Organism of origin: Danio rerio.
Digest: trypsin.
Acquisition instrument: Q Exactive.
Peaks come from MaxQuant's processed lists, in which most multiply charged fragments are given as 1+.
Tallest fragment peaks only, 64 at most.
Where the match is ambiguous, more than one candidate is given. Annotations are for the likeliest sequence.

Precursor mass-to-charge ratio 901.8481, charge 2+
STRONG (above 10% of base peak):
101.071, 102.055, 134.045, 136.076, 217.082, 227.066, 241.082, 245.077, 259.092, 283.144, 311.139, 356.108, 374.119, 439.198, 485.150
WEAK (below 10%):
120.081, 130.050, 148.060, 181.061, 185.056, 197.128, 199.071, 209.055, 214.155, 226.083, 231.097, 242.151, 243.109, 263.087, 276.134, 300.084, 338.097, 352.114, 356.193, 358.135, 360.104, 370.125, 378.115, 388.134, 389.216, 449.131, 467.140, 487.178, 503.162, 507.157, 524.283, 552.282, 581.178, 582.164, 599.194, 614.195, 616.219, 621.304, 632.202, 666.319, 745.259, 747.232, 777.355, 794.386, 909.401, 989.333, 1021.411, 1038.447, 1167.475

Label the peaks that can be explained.
134.045 = y1 +D; 263.087 = y2 +E; 378.115 = y3 +D; 507.157 = y4 +E; 311.139 = b2 +YF; 439.198 = b3 +Q; 552.282 = b4 +I; 666.319 = b5 +N; 794.386 = b6 +Q; 909.401 = b7 +D; 1038.447 = b8 +E; 245.077 = y2-18; 360.104 = y3-18; 747.232 = y6-18; 777.355 = b6-17; 1021.411 = b8-17; 283.144 = a2; 524.283 = a4; 214.155 = QI-28 internal; 231.097 = EE-28 internal; 241.082 = EE-18 internal; 242.151 = QI internal; 243.109 = NQ internal; 259.092 = EE internal; 276.134 = FQ internal; 356.108 = DEE-18 internal; 356.193 = QIN internal; 358.135 = NQD internal; 370.125 = EEE-18 internal; 374.119 = DEE internal; 388.134 = EEE internal; 389.216 = FQI internal; 487.178 = NQDE internal; 503.162 = DEEE internal; 101.071 = imm(Q); 102.055 = imm(E); 120.081 = imm(F); 136.076 = imm(Y)

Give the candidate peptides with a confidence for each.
{"YFQINQDEEEEDED": 0.99}

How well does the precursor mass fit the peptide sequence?
The deviation from the calculated m/z of 901.8474 is +0.8 ppm.

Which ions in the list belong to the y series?
y1, y2, y3 and y4.

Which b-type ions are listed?
b2, b3, b4, b5, b6, b7 and b8.

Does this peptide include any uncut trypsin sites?
Missed cleavages: none.